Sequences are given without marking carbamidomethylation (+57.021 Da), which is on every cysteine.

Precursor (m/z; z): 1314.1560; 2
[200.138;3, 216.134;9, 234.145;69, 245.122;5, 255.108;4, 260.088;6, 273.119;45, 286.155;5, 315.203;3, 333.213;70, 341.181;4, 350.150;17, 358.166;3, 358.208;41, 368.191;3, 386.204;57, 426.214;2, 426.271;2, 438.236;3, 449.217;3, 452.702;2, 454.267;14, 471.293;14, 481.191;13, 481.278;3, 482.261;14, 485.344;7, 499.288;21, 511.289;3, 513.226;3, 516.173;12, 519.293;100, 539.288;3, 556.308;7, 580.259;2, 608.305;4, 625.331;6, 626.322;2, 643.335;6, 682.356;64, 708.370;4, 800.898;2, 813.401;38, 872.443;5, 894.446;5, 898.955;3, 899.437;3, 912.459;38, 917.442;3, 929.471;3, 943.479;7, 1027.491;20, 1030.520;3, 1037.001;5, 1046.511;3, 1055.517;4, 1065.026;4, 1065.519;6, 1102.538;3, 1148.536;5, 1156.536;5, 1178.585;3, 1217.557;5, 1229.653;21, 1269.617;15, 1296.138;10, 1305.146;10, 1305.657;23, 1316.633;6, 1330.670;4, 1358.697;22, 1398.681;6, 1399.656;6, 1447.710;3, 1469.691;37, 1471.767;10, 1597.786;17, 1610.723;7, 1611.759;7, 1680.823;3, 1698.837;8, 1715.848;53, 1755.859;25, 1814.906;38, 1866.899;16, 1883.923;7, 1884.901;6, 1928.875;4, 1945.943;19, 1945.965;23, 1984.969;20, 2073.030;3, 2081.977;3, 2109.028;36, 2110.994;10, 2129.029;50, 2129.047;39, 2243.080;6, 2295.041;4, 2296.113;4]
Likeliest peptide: GTNLLGSTQGTKAELEDVMYWVSK [confident]
Precursor error: +1.0 ppm
Matched intensity: 83%
Backbone bonds with an ion: 20 of 23
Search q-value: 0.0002
Protein: Putative NAD-dependent alcohol dehydrogenase (adh4, A0A060HUC6)
Residues: 290-313
Ion assignments: 234.15 -> y2; 333.21 -> y3; 519.29 -> y4; 682.36 -> y5; 813.40 -> y6; 912.46 -> y7; 1027.49 -> y8; 1156.54 -> y9; 1269.62 -> y10; 1398.68 -> y11; 1469.69 -> y12; 1597.79 -> y13; 1698.84 -> y14; 1755.86 -> y15; 1883.92 -> y16; 1984.97 -> y17; 2129.03 -> y19; 1065.03 -> y19(2+); 273.12 -> b3; 386.20 -> b4; 499.29 -> b5; 556.31 -> b6; 643.34 -> b7; 872.44 -> b9; 929.47 -> b10; 1030.52 -> b11; 1229.65 -> b13; 1358.70 -> b14; 1471.77 -> b15; 800.90 -> b16(2+); 1715.85 -> b17; 1814.91 -> b18; 1945.94 -> b19; 2109.03 -> b20; 216.13 -> y2-H2O; 315.20 -> y3-H2O; 894.45 -> y7-H2O; 1680.82 -> y14-H2O; 1866.90 -> y16-NH3; 2110.99 -> y19-H2O; 255.11 -> b3-H2O; 368.19 -> b4-H2O; 481.28 -> b5-H2O; 482.26 -> b5-NH3; 539.29 -> b6-NH3; 625.33 -> b7-H2O; 626.32 -> b7-NH3; 898.96 -> b18-H2O(2+); 899.44 -> b18-NH3(2+); 1046.51 -> b20-NH3(2+); 245.12 -> a3; 358.21 -> a4; 471.29 -> a5; 1305.15 -> prec-H2O(2+); 1305.66 -> prec-NH3(2+); 200.14 -> int. KA; 286.16 -> int. WV; 350.15 -> int. YW; 449.22 -> int. YWV; 481.19 -> int. MYW; 580.26 -> int. VMYW; 1065.52 -> y19(2+) iso1

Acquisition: Taxon: Nitrososphaera viennensis EN76. Sample conditions: strain: EN76; material: cells; treatment: copper limitation (TETA chelator); time: 13 days; extract: TRIzol protein extract. The digest was prepared with trypsin. Acquired on Q Exactive Plus. Peaks come from MaxQuant's processed lists, in which most multiply charged fragments are given as 1+.